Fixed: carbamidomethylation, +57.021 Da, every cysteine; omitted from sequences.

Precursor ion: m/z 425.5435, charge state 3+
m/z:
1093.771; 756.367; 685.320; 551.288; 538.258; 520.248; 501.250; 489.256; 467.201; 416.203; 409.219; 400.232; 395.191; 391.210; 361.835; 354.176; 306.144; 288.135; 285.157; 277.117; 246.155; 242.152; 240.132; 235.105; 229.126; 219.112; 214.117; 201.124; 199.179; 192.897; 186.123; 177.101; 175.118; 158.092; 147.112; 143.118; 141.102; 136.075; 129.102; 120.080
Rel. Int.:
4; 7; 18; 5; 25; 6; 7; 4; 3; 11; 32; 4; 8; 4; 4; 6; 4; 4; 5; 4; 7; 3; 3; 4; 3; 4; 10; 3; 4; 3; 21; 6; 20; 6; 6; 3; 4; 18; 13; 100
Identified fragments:
m/z 120.080: imm. F
m/z 136.075: imm. Y
m/z 158.092: y1-NH3
m/z 175.118: y1
m/z 186.123: a2
m/z 214.117: b2
m/z 219.112: int(FA)
m/z 229.126: y2-NH3
m/z 235.105: int(SF)
m/z 246.155: y2
m/z 277.117: int(FE)
m/z 285.157: b3
m/z 288.135: int(ASF-H2O)
m/z 306.144: int(ASF)
m/z 354.176: b4-H2O
m/z 391.210: y3-H2O
m/z 409.219: y3
m/z 501.250: b5-H2O
m/z 520.248: y4-H2O
m/z 538.258: y4
m/z 685.320: y5
m/z 756.367: y6
Candidate sequences:
1. NVASFAFEYAR (prob. 99%)
Mods: none | Molecular formula: C59H83N15O17 | Error: -0.4 ppm | Bonds covered: 8 of 10 | Species: Caenorhabditis elegans | Precursor neutral mass: 1273.609 Da

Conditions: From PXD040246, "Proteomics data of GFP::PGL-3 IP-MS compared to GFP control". The sample was obtained from Caenorhabditis elegans. Experimental condition: material: embryos; treatment: heat stress (26 °C); extract: GFP-Trap immunoprecipitation. enzyme=trypsin. Setup: Orbitrap Exploris 480, HCD.